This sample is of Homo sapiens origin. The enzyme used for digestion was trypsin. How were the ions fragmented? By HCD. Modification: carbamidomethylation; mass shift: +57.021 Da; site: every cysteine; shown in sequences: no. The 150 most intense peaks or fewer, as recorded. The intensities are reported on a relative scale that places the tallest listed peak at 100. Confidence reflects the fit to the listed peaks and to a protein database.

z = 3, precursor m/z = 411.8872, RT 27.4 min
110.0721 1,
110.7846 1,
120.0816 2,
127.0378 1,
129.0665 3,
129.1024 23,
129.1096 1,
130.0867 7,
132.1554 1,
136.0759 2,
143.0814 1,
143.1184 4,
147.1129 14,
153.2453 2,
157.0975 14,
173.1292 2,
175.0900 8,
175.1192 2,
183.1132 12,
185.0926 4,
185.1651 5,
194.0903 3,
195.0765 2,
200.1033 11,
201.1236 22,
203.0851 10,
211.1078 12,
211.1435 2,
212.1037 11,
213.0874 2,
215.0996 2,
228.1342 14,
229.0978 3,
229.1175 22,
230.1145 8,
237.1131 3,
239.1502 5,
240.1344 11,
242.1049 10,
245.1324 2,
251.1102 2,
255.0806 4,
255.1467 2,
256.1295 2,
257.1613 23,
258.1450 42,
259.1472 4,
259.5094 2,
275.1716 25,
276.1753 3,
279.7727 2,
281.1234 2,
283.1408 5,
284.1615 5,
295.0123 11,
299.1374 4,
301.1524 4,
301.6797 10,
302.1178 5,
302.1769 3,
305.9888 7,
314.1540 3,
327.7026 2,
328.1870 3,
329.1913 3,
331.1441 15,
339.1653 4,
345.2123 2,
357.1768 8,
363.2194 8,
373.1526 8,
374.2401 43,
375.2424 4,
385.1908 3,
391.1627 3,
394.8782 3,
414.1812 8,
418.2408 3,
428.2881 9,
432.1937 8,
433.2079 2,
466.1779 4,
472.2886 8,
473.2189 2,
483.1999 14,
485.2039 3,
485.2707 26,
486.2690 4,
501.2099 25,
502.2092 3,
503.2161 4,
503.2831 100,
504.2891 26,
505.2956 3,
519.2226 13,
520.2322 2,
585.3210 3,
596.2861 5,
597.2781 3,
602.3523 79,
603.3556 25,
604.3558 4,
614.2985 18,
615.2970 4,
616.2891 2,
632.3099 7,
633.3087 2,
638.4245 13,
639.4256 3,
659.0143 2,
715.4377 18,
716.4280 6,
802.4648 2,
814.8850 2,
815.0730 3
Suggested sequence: MAQTSLVEVQK - confident
PTMs: none
Molecular formula: C52H92N14O18S
Calculated mass: 1232.6435 Da
Cleavages seen: 9 of 10
Protein match: Testis-expressed protein 13A (TEX13A, Q9BXU3)
Position in protein: 131-141
Observed mass: 1232.640 Da
Identified fragments:
- 503.2831: y4
- 602.3523: y5
- 374.2401: y3
- 258.1450: y2-NH3
- 485.2707: y4-H2O
- 504.2891: y4 13C
- 501.2099: b5-H2O
- 275.1716: y2
- 603.3556: y5 13C
- 129.1024: y1-H2O
- 257.1613: y2-H2O
- 229.1175: VE internal
- 201.1236: SL internal
- 715.4377: y6
- 614.2985: b6-H2O
- 331.1441: b3
- 228.1342: VQ internal
- 147.1129: y1
- 519.2226: b5
- 183.1132: SL-H2O internal
- 211.1078: VE-H2O internal
- 212.1037: QT-H2O internal
- 200.1033: AQ internal
- 301.6797: y5++
- 203.0851: b2
- 432.1937: b4
- 414.1812: b4-H2O
- 357.1768: EVQ internal
- 175.0900: a2
- 230.1145: QT internal
- 130.0867: y1-NH3
- 632.3099: b6
- 283.1408: AQT-H2O internal
- 375.2424: y3 13C
- 339.1653: EVQ-H2O internal
- 301.1524: AQT internal
- 615.2970: b6-H2O 13C
- 604.3558: y5 13C2
- 259.1472: y2-NH3 13C
- 328.1870: VEV internal
- 505.2956: y4 13C2
- 502.2092: b5-H2O 13C
- 585.3210: y5-NH3
- 276.1753: y2 13C
- 633.3087: b6 13C
- 802.4648: y7
- 173.1292: SL-CO internal